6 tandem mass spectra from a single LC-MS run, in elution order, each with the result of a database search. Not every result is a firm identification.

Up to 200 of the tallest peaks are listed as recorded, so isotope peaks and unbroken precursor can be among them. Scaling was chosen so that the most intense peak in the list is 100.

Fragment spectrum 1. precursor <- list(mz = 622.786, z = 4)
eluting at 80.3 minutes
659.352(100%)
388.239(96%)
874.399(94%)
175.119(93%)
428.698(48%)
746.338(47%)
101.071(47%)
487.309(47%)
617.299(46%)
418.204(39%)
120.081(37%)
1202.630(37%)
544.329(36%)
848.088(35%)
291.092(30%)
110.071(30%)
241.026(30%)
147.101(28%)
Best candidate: (tmt)-ASVGDSSQEFS(ph)PIQEAQQDR
Certainty: low
Runners-up: (tmt)-ASVGDSS(ph)QEFSPIQEAQQDR (very low); (tmt)-ASVGDS(ph)SQEFSPIQEAQQDR (very low)
The doubt is over which residue is modified.
Ions assigned for the first candidate: 659.35 is b5, 388.24 is b2, 874.40 is y7, 175.12 is y1, 428.70 is y7-H2O(2+), 746.34 is y6, 101.07 is imm Q, 487.31 is b3, 617.30 is y5, 418.20 is y3, 120.08 is imm F, 544.33 is b4

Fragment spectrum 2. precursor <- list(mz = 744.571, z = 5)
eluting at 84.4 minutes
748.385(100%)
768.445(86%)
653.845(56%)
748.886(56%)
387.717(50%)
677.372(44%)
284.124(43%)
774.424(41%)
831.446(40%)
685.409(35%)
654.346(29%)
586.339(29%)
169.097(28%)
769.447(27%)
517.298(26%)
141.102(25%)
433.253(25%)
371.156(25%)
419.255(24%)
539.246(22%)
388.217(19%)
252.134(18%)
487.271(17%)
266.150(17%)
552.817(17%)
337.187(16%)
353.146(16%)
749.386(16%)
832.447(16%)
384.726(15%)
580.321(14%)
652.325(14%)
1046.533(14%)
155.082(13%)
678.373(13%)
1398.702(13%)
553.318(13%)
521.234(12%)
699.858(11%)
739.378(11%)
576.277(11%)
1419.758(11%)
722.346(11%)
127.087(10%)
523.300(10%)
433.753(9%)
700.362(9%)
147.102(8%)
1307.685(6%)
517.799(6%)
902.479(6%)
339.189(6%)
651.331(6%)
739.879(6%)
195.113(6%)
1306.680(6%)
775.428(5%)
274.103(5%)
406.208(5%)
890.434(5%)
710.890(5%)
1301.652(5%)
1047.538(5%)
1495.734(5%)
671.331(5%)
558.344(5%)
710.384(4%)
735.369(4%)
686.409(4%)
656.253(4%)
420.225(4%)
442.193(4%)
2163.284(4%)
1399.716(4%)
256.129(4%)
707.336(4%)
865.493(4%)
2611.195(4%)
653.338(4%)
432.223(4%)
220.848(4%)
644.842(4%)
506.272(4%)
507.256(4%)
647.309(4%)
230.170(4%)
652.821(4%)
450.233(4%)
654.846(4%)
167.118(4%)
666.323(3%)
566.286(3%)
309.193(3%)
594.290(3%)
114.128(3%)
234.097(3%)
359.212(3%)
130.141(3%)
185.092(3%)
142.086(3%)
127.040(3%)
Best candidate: (tmt)-EQVVT(ph)PPAASDIPADSPAPAPPGPTGSAGPPGPPGPR
Certainty: very high
Runners-up: -
PTMs: a TMT 6/10/11-plex tag on the N-terminus and phosphorylation on T5 | Elemental formula: C158[13C]4H254N42[15N]O55P | Share of listed intensity explained: 72% | Order not fixed by the main ion series: T5-A20, G23-T25, G26-S27, P33-R37
Ions assigned: 748.39 is y17(2+), 768.45 is b5-H3PO4, 748.89 is y17(2+) isotope, 387.72 is y8(2+), 677.37 is y7, 284.12 is PAD internal, 774.42 is y8, 831.45 is y9, 685.41 is b4, 586.34 is b3, 169.10 is PA internal, 769.45 is b5-H3PO4 isotope, 141.10 is PA-CO internal, 371.16 is PADS internal, 539.25 is PPAASD internal, 388.22 is y8(2+) isotope, 252.13 is PPG internal, 487.27 is b2, 266.15 is PPA internal, 337.19 is PPAA internal, 749.39 is y17(2+) 2nd isotope, 832.45 is y9 isotope, 580.32 is y6, 1046.53 is y12, 155.08 is PG internal, 678.37 is y7 isotope, 1398.70 is y16, 699.86 is y16(2+), 739.38 is y17-H2O(2+), 1419.76 is b12-H3PO4, 127.09 is PG-CO internal, 523.30 is y5, 700.36 is y16(2+) isotope, 1307.69 is b11-H3PO4 isotope, 902.48 is y10, 339.19 is y7(2+), 651.33 is y15(2+), 739.88 is y17-H2O(2+) isotope, 195.11 is PP internal, 1306.68 is b11-H3PO4, 775.43 is y8 isotope, 274.10 is ASD internal, 406.21 is PGPPG internal, 1301.65 is y15, 1047.54 is y12 isotope, 558.34 is a3, 686.41 is b4 isotope, 420.23 is PAPPG internal, 442.19 is PAASD internal, 1399.72 is y16 isotope, 256.13 is SPA internal, 865.49 is b6-H3PO4, 506.27 is y5-NH3, 507.26 is PPGPTG internal, 230.17 is whole tag, 450.23 is PPGPT internal, 167.12 is PP-CO internal, 359.21 is b1, 130.14 is reporter, 185.09 is SP internal

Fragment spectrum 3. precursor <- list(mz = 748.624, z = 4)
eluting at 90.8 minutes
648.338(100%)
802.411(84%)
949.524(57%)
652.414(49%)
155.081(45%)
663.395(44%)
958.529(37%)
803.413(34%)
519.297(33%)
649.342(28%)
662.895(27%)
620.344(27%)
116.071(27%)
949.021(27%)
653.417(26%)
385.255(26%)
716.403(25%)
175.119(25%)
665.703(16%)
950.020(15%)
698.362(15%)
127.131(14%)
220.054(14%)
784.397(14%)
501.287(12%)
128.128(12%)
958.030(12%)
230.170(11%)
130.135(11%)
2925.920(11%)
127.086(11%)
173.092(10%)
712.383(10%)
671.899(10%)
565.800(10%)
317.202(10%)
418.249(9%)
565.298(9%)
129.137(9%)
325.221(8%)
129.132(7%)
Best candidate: (tmt)-STTEPGPPGYSVS(ph)PPVPGRS(ph)PGLPIR
Certainty: moderate
Runners-up: (tmt)-STTEPGPPGYS(ph)VSPPVPGRS(ph)PGLPIR (very low); (tmt)-STTEPGPPGY(ph)SVSPPVPGRS(ph)PGLPIR (very low)
The doubt is over which residue is modified.
Ions assigned for the first candidate: 648.34 is b4, 802.41 is b6, 652.41 is y6, 155.08 is PG internal, 663.40 is y13-H3PO4(2+) isotope, 803.41 is b6 isotope, 519.30 is b3, 649.34 is b4 isotope, 662.90 is y13-H3PO4(2+), 620.34 is a4, 653.42 is y6 isotope, 385.26 is y3, 175.12 is y1, 127.13 is reporter, 784.40 is b6-H2O, 501.29 is b3-H2O, 128.13 is reporter, 230.17 is whole tag, 130.14 is reporter, 127.09 is PG-CO internal, 565.80 is y10(2+) isotope, 317.20 is b1, 418.25 is b2, 565.30 is y10(2+), 129.14 is reporter, 129.13 is reporter

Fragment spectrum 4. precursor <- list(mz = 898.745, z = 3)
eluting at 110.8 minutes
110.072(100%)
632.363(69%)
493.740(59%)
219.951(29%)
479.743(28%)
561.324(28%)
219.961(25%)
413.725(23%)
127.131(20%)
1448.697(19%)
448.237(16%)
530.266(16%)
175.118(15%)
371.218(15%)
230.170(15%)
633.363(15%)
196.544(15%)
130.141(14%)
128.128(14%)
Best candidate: (tmt)-TVMAHGC(cam)YLS(ph)EEELNIFSER
Certainty: very low
Runners-up: (tmt)-TVMAHGC(cam)Y(ph)LSEEELNIFSER (very low); (tmt)-TVMAHGC(cam)YLSEEELNIFS(ph)ER (very low)
The doubt is over which residue is modified.
Ions assigned for the first candidate: 110.07 is imm H, 632.36 is b4, 493.74 is b7(2+), 561.32 is b3, 413.73 is b6(2+), 127.13 is reporter, 175.12 is y1, 230.17 is whole tag, 633.36 is b4 isotope, 130.14 is reporter, 128.13 is reporter

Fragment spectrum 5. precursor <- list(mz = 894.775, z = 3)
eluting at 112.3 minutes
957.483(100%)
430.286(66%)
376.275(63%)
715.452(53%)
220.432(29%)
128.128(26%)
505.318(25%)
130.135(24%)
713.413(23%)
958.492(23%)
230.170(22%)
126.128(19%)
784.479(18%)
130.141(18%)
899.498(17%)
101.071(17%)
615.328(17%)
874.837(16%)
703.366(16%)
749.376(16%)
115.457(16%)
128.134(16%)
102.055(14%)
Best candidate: (tmt)-LSPWEDLSQAPTMDS(ph)PLEK(tmt)
Certainty: high
Runners-up: -
PTMs: a TMT 6/10/11-plex tag on the N-terminus, phosphorylation on S15 and a TMT 6/10/11-plex tag on K19 | Elemental formula: C110[13C]8H187N24[15N]2O40PS | Share of listed intensity explained: 83% | Order not fixed by the main ion series: L1-S2, P3-W4, E5-D6, L7-S15, P16-L17
Ions assigned: 957.48 is b6, 430.29 is b2, 376.28 is y1, 715.45 is y4, 128.13 is reporter, 505.32 is y2, 130.14 is reporter, 713.41 is b4, 958.49 is b6 isotope, 230.17 is whole tag, 126.13 is reporter, 784.48 is y5-H3PO4, 130.14 is reporter, 899.50 is y6-H3PO4, 101.07 is imm Q, 128.13 is reporter, 102.06 is imm E

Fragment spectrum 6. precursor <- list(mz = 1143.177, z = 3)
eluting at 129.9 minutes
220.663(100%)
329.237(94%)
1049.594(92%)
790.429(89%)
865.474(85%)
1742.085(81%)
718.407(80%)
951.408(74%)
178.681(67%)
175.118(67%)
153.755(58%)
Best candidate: (tmt)-VYQTS(ph)PTDEDEEDDESSAAALFTSELLR
Certainty: low
Runners-up: (tmt)-VYQT(ph)SPTDEDEEDDESSAAALFTSELLR (very low)
The doubt is over which residue is modified.
Ions assigned for the first candidate: 329.24 is b1, 1049.59 is y9, 790.43 is b5-H3PO4, 865.47 is y7, 718.41 is y6, 175.12 is y1

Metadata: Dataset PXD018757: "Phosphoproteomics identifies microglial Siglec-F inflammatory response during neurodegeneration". The sample originates from Mus musculus. Recorded for this sample: method: TMT labelled, phosphopeptide enrichment, LC-MS/MS. The proteins underwent trypsin digestion. Peptides were fragmented with HCD.